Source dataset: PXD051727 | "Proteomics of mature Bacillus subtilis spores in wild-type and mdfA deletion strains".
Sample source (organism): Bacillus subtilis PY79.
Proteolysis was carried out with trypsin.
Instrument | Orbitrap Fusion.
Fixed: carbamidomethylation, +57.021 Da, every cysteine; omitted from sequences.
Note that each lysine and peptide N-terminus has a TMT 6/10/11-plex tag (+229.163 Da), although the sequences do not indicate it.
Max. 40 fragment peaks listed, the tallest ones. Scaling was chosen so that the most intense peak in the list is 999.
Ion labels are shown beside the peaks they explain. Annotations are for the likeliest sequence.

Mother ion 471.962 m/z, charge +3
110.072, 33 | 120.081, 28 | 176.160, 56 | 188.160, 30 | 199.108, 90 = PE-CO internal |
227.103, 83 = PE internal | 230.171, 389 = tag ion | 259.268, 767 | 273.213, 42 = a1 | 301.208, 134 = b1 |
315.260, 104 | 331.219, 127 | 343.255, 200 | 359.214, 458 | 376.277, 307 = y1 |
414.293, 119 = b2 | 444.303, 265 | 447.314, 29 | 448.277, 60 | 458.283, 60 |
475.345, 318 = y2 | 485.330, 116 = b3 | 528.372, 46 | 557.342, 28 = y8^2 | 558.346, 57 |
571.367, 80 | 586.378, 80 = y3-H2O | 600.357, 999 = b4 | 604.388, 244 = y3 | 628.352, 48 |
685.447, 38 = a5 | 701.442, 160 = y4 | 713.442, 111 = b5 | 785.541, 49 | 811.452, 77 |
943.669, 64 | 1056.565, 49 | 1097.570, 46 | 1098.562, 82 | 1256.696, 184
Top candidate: ALADLPEVK (confidence 0.99)
Modified residues: only the fixed ones; Matched intensity: 52%; Bond coverage: 8 of 8; Taxon: Bacillus subtilis; Measured neutral mass: 1412.864 Da; Residues whose order the peaks leave open: none